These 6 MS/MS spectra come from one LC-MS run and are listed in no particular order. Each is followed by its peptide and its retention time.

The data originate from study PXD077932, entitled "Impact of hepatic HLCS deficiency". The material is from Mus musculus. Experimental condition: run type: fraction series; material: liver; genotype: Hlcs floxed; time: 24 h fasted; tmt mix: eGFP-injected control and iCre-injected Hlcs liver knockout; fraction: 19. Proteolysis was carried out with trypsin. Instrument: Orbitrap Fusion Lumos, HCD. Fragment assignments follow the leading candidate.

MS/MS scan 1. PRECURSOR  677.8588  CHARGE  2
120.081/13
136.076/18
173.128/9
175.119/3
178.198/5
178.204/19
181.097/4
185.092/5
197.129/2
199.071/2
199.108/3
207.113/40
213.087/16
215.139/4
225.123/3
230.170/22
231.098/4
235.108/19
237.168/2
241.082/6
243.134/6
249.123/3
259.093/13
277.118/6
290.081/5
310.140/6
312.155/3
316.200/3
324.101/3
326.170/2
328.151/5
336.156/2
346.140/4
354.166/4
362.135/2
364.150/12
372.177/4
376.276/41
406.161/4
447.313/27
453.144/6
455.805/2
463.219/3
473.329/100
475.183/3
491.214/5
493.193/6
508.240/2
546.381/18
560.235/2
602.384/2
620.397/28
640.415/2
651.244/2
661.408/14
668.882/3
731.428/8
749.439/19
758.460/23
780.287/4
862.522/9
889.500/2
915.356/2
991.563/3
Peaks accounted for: 376.28 y1; 473.33 y2; 620.40 y3; 749.44 y4; 862.52 y5; 991.56 y6; 235.11 b2; 364.15 b3; 493.19 b4; 602.38 y3-H2O; 731.43 y4-H2O; 346.14 b3-H2O; 475.18 b4-H2O; 207.11 a2; 336.16 a3; 215.14 int EL-CO; 225.12 int EL-H2O; 231.10 int EE-CO; 241.08 int EE-H2O; 243.13 int EL; 249.12 int FE-CO; 259.09 int EE; 277.12 int FE; 354.17 int EEL-H2O; 372.18 int EEL; 406.16 int FEE; 120.08 imm. F; 230.17 whole tag
Rank 1: SFEELEFPK(tmt)
ID confidence: 99%
Eluted at 61.5 min

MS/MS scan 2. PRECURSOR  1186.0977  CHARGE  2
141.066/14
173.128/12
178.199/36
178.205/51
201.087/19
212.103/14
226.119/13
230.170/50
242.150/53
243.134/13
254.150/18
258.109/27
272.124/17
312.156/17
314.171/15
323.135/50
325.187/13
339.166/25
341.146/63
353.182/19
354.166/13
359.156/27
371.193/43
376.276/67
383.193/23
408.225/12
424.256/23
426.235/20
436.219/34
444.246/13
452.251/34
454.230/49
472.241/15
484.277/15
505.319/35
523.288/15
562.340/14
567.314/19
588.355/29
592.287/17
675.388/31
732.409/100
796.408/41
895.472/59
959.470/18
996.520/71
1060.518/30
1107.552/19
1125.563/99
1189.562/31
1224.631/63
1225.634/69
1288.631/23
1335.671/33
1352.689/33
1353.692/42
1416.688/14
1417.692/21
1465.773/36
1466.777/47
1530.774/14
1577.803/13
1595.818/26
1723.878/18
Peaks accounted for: 376.28 y1; 505.32 y2; 796.41 y5; 959.47 y6; 1060.52 y7; 1189.56 y8; 1288.63 y9; 1416.69 y10; 201.09 b2; 272.12 b3; 359.16 b4; 472.24 b5; 588.36 y3-CH4SO; 675.39 y4-CH4SO; 732.41 y5-CH4SO; 895.47 y6-CH4SO; 996.52 y7-CH4SO; 1125.56 y8-CH4SO; 1224.63 y9-CH4SO; 1352.69 y10-CH4SO; 1465.77 y11-CH4SO; 341.15 b4-H2O; 454.23 b5-H2O; 567.31 b6-H2O; 444.25 a5; 353.18 int LQE-H2O; 371.19 int LQE; 484.28 int ILQE; 230.17 whole tag; 1225.63 y9-CH4SO 13C; 1353.69 y10-CH4SO 13C; 1417.69 y10 13C; 1466.78 y11-CH4SO 13C
Rank 1: EAASILQELQVETYGSM(ox)EK(tmt)
ID confidence: 99%
Eluted at 68.1 min

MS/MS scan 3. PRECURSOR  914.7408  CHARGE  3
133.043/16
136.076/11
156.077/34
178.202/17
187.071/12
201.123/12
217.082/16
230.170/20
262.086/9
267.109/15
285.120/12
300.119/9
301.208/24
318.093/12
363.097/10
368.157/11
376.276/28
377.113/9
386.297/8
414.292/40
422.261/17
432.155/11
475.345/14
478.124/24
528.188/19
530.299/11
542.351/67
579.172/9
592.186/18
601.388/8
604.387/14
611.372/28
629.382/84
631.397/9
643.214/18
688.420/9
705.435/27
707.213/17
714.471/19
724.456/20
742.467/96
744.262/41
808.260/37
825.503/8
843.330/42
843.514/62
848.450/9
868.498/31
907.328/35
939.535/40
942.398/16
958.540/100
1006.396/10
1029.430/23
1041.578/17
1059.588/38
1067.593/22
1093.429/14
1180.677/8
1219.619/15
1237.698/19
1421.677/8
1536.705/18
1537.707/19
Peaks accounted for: 156.08 y1; 285.12 y2; 432.16 y3; 592.19 y4; 707.21 y5; 808.26 y6; 907.33 y7; 1006.40 y8; 1093.43 y9; 301.21 b1; 414.29 b2; 542.35 b3; 629.38 b4; 742.47 b5; 843.51 b6; 958.54 b7; 1059.59 b8; 1219.62 b9; 1421.68 b11; 1536.71 b12; 267.11 y2-H2O; 368.16 y3-CH4SO; 528.19 y4-CH4SO; 643.21 y5-CH4SO; 744.26 y6-CH4SO; 843.33 y7-CH4SO; 942.40 y8-CH4SO; 1029.43 y9-CH4SO; 611.37 b4-H2O; 724.46 b5-H2O; 825.50 b6-H2O; 1041.58 b8-H2O; 386.30 a2; 601.39 a4; 714.47 a5; 201.12 int SL; 217.08 int TD; 262.09 int TC(cam); 318.09 int SDD; 363.10 int C(cam)SD; 377.11 int DTC(cam); 478.12 int C(cam)SDD; 133.04 imm. C(cam); 230.17 whole tag; 1537.71 b12 13C
Rank 1: (tmt)-AIQSLTDTC(cam)SDDLSVVTDC(cam)M(ox)EH
ID confidence: 99%
Eluted at 62.2 min

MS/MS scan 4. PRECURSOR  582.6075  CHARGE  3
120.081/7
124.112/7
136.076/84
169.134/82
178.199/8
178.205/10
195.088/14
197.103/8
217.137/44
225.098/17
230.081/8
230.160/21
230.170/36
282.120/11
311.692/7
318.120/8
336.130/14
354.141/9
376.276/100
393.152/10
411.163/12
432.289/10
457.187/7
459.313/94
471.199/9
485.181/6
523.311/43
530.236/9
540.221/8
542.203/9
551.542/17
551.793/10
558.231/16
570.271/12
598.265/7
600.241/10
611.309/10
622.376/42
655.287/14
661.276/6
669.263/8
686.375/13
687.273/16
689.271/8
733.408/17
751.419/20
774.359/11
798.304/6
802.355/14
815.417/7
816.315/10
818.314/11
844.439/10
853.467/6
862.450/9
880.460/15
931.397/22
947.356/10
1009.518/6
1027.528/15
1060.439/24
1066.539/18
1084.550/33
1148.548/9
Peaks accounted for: 376.28 y1; 523.31 y2; 686.38 y3; 815.42 y4; 1148.55 y7; 598.27 b5; 655.29 b6; 802.36 b7; 931.40 b8; 1060.44 b9; 459.31 y2-CH4SO; 622.38 y3-CH4SO; 751.42 y4-CH4SO; 880.46 y5-CH4SO; 1027.53 y6-CH4SO; 1084.55 y7-CH4SO; 217.14 a2; 570.27 a5; 774.36 a7; 282.12 int SHG; 336.13 int ESH-H2O; 354.14 int ESH; 411.16 int ESHG; 471.20 int HGFE; 485.18 int MESH; 120.08 imm. F; 136.08 imm. Y; 230.17 whole tag
Rank 1: LMESHGFEEYM(ox)K(tmt)
ID confidence: 99%
Eluted at 42.6 min

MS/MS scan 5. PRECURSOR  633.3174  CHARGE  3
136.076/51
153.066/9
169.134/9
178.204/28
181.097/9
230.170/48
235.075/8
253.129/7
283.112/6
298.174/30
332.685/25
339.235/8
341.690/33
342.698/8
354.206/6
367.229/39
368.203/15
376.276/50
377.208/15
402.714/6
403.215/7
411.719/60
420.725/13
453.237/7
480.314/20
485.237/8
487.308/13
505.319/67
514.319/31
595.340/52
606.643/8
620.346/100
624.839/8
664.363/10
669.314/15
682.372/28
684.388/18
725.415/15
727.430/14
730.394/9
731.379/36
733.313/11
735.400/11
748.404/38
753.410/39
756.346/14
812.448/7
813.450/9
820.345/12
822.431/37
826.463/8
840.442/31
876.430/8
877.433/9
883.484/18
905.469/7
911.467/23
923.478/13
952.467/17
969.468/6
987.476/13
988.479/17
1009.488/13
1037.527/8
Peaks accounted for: 376.28 y1; 505.32 y2; 620.35 y3; 748.40 y4; 911.47 y5; 367.23 b1; 480.31 b2; 595.34 b3; 298.17 b3^2+; 682.37 b4; 341.69 b4^2+; 753.41 b5; 377.21 b5^2+; 840.44 b6; 420.73 b6^2+; 987.48 b7; 487.31 y2-H2O; 730.39 y4-H2O; 731.38 y4-NH3; 664.36 b4-H2O; 332.69 b4-H2O^2+; 735.40 b5-H2O; 368.20 b5-H2O^2+; 822.43 b6-H2O; 411.72 b6-H2O^2+; 923.48 b7-CH4SO; 969.47 b7-H2O; 485.24 b7-H2O^2+; 339.24 a1; 725.42 a5; 812.45 a6; 235.08 int SM(ox); 136.08 imm. Y; 230.17 whole tag; 988.48 b7 13C
Rank 1: (tmt)-HIDSASM(ox)YQN(deam)EK(tmt)
ID confidence: 99%
Eluted at 33.6 min

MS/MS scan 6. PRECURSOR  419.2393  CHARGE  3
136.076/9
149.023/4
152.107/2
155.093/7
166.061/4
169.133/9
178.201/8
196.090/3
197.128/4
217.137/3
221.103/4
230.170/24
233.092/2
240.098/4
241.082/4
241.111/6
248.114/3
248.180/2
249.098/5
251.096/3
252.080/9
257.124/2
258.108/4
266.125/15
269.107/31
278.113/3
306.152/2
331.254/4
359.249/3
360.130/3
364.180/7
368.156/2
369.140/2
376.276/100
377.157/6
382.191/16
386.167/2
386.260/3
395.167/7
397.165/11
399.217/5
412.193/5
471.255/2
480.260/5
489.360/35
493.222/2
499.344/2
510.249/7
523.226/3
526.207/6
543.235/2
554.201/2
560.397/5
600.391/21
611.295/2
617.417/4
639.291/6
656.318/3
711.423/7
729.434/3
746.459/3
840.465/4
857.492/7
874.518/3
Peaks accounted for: 376.28 y1; 489.36 y2; 617.42 y3; 746.46 y4; 874.52 y5; 382.19 b3; 510.25 b4; 639.29 b5; 359.25 y1-NH3; 600.39 y3-NH3; 729.43 y4-NH3; 857.49 y5-NH3; 364.18 b3-H2O; 493.22 b4-NH3; 217.14 a2; 611.30 a5; 240.10 int QE-H2O; 241.11 int MH-CO; 258.11 int QE; 266.13 int HQ; 269.11 int MH; 368.16 int QEQ-H2O; 377.16 int HQE-H2O; 386.17 int QEQ; 395.17 int HQE; 397.17 int MHQ; 523.23 int HQEQ; 526.21 int MHQE; 230.17 whole tag
Rank 1: LMHQEQLK(tmt)
ID confidence: 99%
Eluted at 26.0 min